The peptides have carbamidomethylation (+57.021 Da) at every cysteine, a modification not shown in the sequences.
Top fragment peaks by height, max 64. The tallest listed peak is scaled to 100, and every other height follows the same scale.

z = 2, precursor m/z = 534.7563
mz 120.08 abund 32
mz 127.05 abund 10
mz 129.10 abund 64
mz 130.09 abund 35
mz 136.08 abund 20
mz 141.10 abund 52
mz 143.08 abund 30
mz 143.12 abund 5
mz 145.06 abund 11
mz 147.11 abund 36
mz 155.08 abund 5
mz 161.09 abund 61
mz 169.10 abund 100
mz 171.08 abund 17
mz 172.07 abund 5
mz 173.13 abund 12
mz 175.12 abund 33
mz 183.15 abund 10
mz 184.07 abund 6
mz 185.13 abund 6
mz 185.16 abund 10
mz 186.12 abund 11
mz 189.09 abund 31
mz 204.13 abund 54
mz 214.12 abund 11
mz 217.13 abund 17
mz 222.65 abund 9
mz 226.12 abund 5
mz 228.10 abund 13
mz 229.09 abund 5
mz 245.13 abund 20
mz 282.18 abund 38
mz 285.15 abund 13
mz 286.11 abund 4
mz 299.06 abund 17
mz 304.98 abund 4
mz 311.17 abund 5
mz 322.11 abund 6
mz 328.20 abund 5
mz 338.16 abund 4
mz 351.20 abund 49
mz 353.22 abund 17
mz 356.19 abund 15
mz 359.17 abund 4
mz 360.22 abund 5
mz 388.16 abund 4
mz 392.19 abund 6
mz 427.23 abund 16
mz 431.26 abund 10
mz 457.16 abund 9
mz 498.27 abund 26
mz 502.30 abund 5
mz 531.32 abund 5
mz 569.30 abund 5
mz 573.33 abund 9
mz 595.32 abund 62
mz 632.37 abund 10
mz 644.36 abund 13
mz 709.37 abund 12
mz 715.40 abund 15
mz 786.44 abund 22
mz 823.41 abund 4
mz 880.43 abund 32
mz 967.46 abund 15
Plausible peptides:
#1 TSGNNPFFGK, near certain, 99%
PTMs: none
Elemental formula: C48H69N13O15
Monoisotopic mass: 1067.5036 Da
Mass error: -5.2 ppm
Share of listed intensity explained: 54%
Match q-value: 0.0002
Order taken from the database: none
Annotation: immonium F (120.08), int. SG-18 (127.05), y1-18 (129.10), y1-17 (130.09), int. SG (145.06), y1 (147.11), a2 (161.09), b2-18 (171.08), int. GN (172.07), y2-18 (186.12), b2 (189.09), y2 (204.13), int. PF-28 (217.13), b3-18 (228.10), int. NN (229.09), int. PF (245.13), int. GNN (286.11), y3 (351.20), int. NPF (359.17), int. PFF (392.19), b5-17 (457.16), y4 (498.27), y5 (595.32), y6 (709.37), y7 (823.41), y8 (880.43), y9 (967.46)

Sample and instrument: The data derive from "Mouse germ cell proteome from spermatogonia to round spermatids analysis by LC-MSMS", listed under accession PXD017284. The sample comes from Mus musculus. Sample conditions: material: male germ cells; fraction: fraction 4. Protein digestion was performed with trypsin. The instrument was Q Exactive HF, and the fragmentation method was HCD.